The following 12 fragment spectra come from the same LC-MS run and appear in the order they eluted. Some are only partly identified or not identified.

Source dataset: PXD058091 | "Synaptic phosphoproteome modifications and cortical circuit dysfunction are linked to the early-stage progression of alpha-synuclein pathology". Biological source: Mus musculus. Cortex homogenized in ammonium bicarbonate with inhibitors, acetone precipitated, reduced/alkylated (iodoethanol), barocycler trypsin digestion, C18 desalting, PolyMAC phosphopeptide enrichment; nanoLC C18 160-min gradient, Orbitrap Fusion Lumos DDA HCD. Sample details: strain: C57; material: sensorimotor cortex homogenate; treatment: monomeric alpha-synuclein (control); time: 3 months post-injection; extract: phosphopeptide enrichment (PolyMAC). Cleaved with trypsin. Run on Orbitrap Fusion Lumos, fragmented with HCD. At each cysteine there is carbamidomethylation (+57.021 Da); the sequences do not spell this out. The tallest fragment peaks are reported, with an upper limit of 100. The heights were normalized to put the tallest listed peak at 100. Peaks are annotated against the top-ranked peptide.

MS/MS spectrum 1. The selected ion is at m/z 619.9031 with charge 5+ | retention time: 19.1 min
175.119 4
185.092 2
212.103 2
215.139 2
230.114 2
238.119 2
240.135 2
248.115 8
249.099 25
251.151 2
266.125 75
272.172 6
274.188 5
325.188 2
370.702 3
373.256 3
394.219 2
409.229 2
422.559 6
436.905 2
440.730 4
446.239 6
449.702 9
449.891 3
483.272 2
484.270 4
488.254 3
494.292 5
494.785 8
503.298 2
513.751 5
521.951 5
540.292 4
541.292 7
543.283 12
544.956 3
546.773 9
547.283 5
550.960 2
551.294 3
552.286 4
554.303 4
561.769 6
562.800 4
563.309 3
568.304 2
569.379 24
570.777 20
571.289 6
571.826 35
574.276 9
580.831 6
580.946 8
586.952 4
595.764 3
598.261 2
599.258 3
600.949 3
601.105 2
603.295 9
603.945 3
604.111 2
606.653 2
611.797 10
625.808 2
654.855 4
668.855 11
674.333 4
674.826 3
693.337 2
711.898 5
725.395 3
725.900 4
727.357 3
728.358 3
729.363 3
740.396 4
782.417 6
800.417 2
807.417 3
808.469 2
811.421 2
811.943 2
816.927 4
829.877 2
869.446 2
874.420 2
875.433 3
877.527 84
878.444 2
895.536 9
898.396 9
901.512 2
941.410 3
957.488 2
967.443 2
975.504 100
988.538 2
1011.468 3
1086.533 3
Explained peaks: nothing assigned
Match: unknown

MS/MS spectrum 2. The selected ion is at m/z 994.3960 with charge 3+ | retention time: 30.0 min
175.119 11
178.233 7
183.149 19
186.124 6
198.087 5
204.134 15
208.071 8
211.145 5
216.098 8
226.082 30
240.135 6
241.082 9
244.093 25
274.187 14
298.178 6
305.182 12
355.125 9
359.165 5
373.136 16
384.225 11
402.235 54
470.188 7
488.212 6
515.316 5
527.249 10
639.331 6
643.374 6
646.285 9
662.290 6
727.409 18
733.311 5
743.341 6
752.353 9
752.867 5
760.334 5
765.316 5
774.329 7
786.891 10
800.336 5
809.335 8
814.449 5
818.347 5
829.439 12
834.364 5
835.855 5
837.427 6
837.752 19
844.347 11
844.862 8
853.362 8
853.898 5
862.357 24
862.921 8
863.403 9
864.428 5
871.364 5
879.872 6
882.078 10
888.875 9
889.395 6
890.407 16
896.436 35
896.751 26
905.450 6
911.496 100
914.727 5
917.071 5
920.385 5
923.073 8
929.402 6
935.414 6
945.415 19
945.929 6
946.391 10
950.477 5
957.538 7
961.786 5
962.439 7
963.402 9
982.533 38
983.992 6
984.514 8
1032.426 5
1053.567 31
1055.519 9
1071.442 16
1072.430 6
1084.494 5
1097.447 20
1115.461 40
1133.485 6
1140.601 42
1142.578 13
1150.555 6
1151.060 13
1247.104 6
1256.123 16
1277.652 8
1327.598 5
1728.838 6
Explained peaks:
175.119 y1
274.187 y2
727.409 y6
814.449 y7
911.496 y8
982.533 y9
1053.567 y10
1140.601 y11
1277.652 y12
639.331 y12++
359.165 b3
488.212 b4
646.285 b6
733.311 b7
862.357 b8
963.402 b9
786.891 y15-H3PO4++
844.347 b8-H2O
1032.426 b10-H3PO4
834.364 a8
240.135 int. AAP
Match: SRDESASETS[Phospho]T[Phospho]PS[Phospho]EHSAAPSPQVEVR (prob. 90%)

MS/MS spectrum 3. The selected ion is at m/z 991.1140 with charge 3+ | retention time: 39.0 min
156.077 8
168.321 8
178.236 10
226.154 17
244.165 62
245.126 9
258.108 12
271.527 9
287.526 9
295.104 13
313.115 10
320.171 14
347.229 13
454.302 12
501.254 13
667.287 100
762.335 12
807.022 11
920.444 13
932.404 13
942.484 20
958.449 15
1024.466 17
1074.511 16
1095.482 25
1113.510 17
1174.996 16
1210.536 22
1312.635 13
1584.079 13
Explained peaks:
244.165 y2
454.302 y4
320.171 b2
226.154 y2-H2O
667.287 b5-H3PO4
1024.466 b8-H3PO4
1095.482 b9-H3PO4
Match: YRDYS[Phospho]PPYAPSHQQYSSSHNAPLPK selected as M+1 (prob. 70%)

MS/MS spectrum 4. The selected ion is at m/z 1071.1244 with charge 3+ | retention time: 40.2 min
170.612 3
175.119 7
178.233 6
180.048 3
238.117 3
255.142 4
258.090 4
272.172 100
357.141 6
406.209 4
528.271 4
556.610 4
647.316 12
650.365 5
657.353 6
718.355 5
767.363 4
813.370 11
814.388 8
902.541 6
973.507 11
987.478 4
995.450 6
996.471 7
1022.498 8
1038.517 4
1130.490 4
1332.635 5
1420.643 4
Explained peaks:
175.119 y1
272.172 y2
647.316 y5
718.355 y6
987.478 y9
255.142 y2-NH3
995.450 b10-H3PO4
258.090 int. PC
357.141 int. PSGD
Match: AAKPCPTEAS[Phospho]PPAASPSGDSS[Phospho]PPATAPYDPR selected as M+1 (prob. 15%) / AAKPCPTEAS[Phospho]PPAAS[Phospho]PSGDSSPPATAPYDPR selected as M+1 (prob. 10%) / AAKPCPTEASPPAAS[Phospho]PSGDSS[Phospho]PPATAPYDPR selected as M+1 (prob. 5%) / AAKPCPTEAS[Phospho]PPAASPSGDS[Phospho]SPPATAPYDPR selected as M+1 (prob. 5%)

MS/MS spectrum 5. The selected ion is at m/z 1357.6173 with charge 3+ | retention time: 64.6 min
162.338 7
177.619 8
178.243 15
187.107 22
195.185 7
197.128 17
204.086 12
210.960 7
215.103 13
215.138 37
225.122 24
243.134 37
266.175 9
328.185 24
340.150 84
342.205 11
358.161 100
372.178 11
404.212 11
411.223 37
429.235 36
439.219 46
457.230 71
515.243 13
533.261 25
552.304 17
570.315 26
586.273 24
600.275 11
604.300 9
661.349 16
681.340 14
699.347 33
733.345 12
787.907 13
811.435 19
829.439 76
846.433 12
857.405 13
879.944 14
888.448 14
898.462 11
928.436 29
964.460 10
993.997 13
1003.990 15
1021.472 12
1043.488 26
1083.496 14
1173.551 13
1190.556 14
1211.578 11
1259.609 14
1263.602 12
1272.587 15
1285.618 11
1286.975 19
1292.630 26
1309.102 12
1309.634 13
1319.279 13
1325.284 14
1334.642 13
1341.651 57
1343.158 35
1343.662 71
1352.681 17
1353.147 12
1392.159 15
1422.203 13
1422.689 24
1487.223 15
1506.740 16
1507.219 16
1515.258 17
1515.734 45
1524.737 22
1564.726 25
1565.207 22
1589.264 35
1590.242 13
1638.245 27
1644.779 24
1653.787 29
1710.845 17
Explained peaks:
404.212 y3
533.261 y4
661.349 y5
829.439 y7
243.134 b2
358.161 b3
457.230 b4
570.315 b5
699.347 b6
846.433 b7
1190.556 b11
515.243 y4-H2O
811.435 y7-H2O
898.462 y8-H3PO4
928.436 y17-H3PO4++
1343.158 y26-H3PO4++
225.122 b2-H2O
340.150 b3-H2O
439.219 b4-H2O
552.304 b5-H2O
681.340 b6-H2O
215.138 a2
429.235 a4
328.185 int. IDV
342.205 int. VLE
1343.662 y26-H3PO4++ iso1
Match: EIDVLEFGESAPAASKENSAAPS[Phospho]PGRPQSAS[Phospho]PAKEEQK selected as M+1 (prob. 50%) / EIDVLEFGESAPAASKENSAAPSPGRPQS[Phospho]AS[Phospho]PAKEEQK selected as M+1 (prob. 15%) / EIDVLEFGESAPAAS[Phospho]KENSAAPSPGRPQSAS[Phospho]PAKEEQK selected as M+1 (prob. 5%) / EIDVLEFGESAPAASKENS[Phospho]AAPSPGRPQSAS[Phospho]PAKEEQK selected as M+1 (prob. 5%)

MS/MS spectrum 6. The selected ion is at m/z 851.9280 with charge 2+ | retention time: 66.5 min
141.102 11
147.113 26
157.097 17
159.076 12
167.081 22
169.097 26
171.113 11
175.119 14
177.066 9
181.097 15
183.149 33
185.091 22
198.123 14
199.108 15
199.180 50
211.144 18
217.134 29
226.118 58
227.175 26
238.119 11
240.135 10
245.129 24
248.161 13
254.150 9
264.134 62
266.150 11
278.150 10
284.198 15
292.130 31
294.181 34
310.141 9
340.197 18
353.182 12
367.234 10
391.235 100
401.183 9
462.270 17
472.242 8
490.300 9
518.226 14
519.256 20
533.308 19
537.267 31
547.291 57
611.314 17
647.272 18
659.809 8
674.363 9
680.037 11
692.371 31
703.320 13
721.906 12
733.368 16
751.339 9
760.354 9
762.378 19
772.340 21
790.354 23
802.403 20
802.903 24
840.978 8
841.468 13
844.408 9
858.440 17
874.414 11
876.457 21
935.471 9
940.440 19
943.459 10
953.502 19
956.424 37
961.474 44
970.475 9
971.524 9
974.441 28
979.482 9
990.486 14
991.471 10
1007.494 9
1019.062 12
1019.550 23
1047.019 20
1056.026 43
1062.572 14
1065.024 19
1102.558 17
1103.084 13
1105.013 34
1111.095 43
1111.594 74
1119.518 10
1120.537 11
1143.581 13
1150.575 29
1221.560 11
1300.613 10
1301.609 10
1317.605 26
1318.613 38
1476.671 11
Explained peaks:
147.113 y1
248.161 y2
547.291 y5
733.368 y6
991.471 y8
1221.560 y10
1318.613 y11
659.809 y11++
1476.671 y13
227.175 b2
284.198 b3
970.475 b9
844.408 y7-H2O
974.441 y8-NH3
1300.613 y11-H2O
367.234 b4-H2O
199.180 a2
1301.609 y11-H2O iso1
Match: LLGTPTEEQ[Deamidated]WPAMTK (prob. 40%)

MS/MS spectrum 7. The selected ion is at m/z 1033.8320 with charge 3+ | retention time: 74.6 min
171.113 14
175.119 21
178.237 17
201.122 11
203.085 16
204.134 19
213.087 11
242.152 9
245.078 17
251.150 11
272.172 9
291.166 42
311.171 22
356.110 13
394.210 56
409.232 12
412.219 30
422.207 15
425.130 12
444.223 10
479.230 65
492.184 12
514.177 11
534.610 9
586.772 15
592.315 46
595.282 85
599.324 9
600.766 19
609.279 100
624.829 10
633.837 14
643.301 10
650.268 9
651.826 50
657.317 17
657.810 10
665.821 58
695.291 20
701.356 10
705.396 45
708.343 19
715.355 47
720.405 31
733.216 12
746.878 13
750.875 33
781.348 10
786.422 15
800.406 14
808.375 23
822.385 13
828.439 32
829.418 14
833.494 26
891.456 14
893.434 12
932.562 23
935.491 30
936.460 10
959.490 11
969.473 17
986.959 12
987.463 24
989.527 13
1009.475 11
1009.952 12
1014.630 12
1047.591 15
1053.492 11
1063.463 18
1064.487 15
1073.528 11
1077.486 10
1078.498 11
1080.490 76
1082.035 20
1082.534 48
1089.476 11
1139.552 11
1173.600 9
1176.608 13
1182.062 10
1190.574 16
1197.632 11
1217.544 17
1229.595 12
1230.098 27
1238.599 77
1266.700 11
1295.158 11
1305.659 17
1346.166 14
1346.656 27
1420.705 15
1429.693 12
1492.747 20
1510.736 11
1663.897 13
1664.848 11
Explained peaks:
175.119 y1
720.405 y12++
828.439 y14++
959.490 y16++
1082.035 y19++
1139.552 y20++
1238.599 y22++
1295.158 y23++
1014.630 y9-NH3
1073.528 y19-NH3++
1229.595 y22-H2O++
1230.098 y22-NH3++
311.171 b3-H3PO4
412.219 b4-H3PO4
492.184 b4-H2O
1082.534 y19++ iso1
Match: S[Phospho]LQTLPTDSSAFDTDTFCPPRPKPLAR selected as M+1 (prob. 70%) / SLQT[Phospho]LPTDSSAFDTDTFCPPRPKPLAR selected as M+1 (prob. 20%)

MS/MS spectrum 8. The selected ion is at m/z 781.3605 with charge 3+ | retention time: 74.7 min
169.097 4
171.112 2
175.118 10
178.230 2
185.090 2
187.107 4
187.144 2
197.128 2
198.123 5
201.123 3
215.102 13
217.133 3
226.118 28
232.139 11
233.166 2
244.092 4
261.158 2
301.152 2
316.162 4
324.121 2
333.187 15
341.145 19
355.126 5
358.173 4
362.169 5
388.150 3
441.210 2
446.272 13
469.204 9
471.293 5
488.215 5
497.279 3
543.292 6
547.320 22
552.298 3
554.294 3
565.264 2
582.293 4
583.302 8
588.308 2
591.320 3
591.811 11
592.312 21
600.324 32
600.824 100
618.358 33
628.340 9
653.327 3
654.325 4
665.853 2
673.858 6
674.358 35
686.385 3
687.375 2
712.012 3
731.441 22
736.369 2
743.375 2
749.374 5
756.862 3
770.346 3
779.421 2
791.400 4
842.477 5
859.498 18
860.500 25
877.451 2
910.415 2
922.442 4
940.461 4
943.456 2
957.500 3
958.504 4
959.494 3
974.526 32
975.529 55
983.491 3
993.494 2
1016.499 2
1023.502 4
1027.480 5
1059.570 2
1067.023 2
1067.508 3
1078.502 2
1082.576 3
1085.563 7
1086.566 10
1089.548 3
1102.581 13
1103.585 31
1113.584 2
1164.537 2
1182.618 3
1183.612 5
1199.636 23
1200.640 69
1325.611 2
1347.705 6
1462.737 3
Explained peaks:
175.118 y1
232.139 y2
333.187 y3
446.272 y4
547.320 y5
618.358 y6
731.441 y7
859.498 y8
974.526 y9
1102.581 y10
1199.636 y11
600.324 y11++
673.858 y12++
316.162 y3-NH3
842.477 y8-NH3
957.500 y9-NH3
1085.563 y10-NH3
1182.618 y11-NH3
591.320 y11-H2O++
591.811 y11-NH3++
341.145 int. PQD
362.169 int. VDF
469.204 int. PQDQ
488.215 int. DFPQ
653.327 int. PQDQLA
958.504 y9-NH3 iso1
Match: SQCT[Phospho]PKVDFPQDQLATLTGR (prob. 65%) / S[Phospho]QCTPKVDFPQDQLATLTGR (prob. 25%)

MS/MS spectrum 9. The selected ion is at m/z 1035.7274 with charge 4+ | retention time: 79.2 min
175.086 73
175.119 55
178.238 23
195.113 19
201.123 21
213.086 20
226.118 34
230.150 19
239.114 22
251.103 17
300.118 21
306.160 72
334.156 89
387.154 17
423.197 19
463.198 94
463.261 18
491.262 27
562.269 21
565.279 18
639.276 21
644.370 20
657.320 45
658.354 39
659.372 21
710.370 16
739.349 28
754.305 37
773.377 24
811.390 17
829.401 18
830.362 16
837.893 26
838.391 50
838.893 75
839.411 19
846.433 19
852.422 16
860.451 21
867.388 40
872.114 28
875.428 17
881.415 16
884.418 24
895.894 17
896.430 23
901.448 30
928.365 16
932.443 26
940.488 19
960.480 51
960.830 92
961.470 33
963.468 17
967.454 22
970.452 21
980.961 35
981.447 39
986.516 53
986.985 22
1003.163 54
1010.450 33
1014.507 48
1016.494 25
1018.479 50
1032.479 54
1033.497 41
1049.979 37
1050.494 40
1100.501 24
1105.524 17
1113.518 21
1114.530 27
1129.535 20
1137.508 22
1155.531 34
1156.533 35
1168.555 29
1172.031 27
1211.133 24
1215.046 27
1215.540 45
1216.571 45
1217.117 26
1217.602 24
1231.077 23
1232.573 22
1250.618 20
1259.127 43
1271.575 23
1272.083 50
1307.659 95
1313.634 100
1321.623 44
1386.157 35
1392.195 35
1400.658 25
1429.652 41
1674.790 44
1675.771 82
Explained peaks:
658.354 y6
773.377 y7
901.448 y8
1014.507 y9
1129.535 y10
565.279 y10++
1216.571 y11
1313.634 y12
657.320 y12++
1400.658 y13
932.443 b17++
1231.077 b23++
884.418 y8-NH3
980.961 b18-NH3++
Match: QS[Phospho]PDHPTLGASVLHITENGPTEVDYSPSDIQDSSLSHK selected as M+1 (prob. 35%) / QSPDHPT[Phospho]LGASVLHITEN[Deamidated]GPTEVDYSPSDIQDSSLSHK (prob. 30%) / QSPDHPT[Phospho]LGASVLHITENGPTEVDYSPSDIQDSSLSHK selected as M+1 (prob. 10%)

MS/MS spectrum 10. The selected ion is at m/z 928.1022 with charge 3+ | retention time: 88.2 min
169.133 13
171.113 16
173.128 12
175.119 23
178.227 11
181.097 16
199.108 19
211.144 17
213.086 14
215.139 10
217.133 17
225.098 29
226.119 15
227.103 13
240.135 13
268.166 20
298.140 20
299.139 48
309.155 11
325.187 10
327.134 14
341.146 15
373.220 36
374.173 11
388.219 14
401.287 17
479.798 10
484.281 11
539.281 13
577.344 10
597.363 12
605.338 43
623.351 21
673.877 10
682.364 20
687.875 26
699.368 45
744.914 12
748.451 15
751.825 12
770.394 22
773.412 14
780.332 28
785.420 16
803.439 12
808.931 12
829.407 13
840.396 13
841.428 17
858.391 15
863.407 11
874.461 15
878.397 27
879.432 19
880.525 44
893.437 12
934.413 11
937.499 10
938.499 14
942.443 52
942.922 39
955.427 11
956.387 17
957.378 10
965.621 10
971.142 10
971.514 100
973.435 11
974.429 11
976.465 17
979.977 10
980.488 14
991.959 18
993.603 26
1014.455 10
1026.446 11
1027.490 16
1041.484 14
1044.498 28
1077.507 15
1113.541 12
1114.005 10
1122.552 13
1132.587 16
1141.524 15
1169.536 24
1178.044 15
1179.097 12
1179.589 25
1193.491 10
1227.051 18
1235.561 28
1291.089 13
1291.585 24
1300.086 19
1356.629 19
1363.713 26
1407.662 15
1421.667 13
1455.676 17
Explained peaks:
175.119 y1
401.287 y3
773.412 y6
874.461 y7
971.514 y8
327.134 b2
829.407 y15-H2O++
1122.552 y20-H3PO4++
1179.097 y21-H3PO4++
1421.667 b13-H3PO4
299.139 a2
1179.589 y21-H3PO4++ iso1
Match: YYLDS[Phospho]LDRIGAGDYQPTEQDILR selected as M+1 (prob. 85%)

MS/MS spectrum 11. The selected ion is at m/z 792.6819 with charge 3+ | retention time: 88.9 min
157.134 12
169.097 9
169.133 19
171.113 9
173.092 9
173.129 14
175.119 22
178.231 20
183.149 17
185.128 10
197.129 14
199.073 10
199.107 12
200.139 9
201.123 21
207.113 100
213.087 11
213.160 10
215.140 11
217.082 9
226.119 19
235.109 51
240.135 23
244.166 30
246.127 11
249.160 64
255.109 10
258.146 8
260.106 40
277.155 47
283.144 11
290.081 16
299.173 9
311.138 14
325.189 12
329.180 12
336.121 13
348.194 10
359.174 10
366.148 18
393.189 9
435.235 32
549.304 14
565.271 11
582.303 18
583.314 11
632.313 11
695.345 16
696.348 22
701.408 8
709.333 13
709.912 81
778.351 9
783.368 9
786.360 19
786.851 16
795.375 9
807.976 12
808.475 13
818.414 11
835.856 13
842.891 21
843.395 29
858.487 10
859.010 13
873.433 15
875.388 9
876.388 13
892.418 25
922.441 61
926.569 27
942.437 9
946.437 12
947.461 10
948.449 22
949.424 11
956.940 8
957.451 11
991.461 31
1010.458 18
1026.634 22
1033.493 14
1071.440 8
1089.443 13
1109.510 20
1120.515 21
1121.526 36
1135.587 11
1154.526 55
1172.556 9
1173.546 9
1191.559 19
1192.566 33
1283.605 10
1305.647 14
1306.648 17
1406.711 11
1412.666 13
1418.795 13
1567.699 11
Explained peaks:
175.119 y1
435.235 y3
582.303 y4
696.348 y5
922.441 y7
1089.443 y8
235.109 b2
366.148 b3
565.271 y4-NH3
283.144 y4-NH3++
991.461 y8-H3PO4
1071.440 y8-H2O
1154.526 y9-H3PO4
842.891 y13-H3PO4++
892.418 y14-H3PO4++
207.113 a2
359.174 int. MQV
843.395 y13-H3PO4++ iso1
Match: SFMQVLCEKYS[Phospho]PENFPYR selected as M+1 (prob. 95%)

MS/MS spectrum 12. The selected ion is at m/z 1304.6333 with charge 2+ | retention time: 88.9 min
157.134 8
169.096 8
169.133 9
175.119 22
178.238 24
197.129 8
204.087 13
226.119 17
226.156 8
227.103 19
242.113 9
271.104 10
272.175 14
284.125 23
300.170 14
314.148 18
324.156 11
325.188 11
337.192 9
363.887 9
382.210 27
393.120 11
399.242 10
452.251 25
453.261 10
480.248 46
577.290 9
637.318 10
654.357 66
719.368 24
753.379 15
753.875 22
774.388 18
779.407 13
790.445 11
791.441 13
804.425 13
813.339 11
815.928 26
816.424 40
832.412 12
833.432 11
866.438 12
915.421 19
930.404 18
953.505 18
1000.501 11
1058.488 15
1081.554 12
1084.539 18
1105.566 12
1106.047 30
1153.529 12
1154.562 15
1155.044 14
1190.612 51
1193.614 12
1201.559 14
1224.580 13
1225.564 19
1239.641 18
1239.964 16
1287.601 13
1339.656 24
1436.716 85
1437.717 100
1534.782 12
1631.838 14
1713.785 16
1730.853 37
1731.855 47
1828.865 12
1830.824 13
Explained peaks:
175.119 y1
790.445 y8
953.505 y9
1084.539 y10
1339.656 y13
1436.716 y14
300.170 b2
779.407 b7
1154.562 y11-NH3
753.379 y15-H3PO4++
1713.785 y16-H2O
1730.853 y17-H3PO4
272.175 a2
284.125 int. PEG
325.188 int. VPQ
753.875 y15-H3PO4++ iso1
791.441 y8 iso1
1437.717 y14 iso1
1731.855 y17-H3PO4 iso1
Match: WLPEGPVPQS[Phospho]PPASMYGSTGSLIR selected as M+1 (prob. 85%)